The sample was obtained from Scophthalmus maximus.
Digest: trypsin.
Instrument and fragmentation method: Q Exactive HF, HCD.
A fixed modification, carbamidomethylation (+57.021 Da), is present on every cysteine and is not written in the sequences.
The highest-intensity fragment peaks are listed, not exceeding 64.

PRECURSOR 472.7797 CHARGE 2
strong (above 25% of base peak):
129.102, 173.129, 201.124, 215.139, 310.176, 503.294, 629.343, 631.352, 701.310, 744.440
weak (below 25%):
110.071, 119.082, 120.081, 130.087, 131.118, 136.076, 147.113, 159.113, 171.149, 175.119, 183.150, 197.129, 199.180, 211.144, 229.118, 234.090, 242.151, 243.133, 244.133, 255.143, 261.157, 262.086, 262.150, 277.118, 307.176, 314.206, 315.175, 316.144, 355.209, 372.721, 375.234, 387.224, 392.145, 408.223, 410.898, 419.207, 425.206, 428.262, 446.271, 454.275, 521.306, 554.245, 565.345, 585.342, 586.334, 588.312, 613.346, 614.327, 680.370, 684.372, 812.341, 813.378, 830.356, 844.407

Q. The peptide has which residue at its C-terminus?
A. It is arginine (R).

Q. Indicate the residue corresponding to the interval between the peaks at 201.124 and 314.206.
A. Measured gap 113.082 versus residue mass 113.084: a match to leucine or isoleucine (L/I).

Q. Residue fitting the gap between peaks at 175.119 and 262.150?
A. Delta = 87.031; match: serine (S) (residue mass 87.032).

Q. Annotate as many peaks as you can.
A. y1 175.119 | y2 262.150 | y3 375.234 | y4 446.271 | y5 503.294 | y6 631.352 | y7 744.440 | y7 2+ 372.721 | b2 201.124 | b3 314.206 | y4-H2O 428.262 | y6-H2O 613.346 | y6-NH3 614.327 | y6-H2O 2+ 307.176 | a2 173.129 | internal-IQ 242.151

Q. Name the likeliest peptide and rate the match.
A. SLIQGAISR, 99%

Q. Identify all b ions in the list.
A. b2 and b3.

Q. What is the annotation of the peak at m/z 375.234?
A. That peak, m/z 375.234, is y3: the last 3 residues (ISR), charge 1+.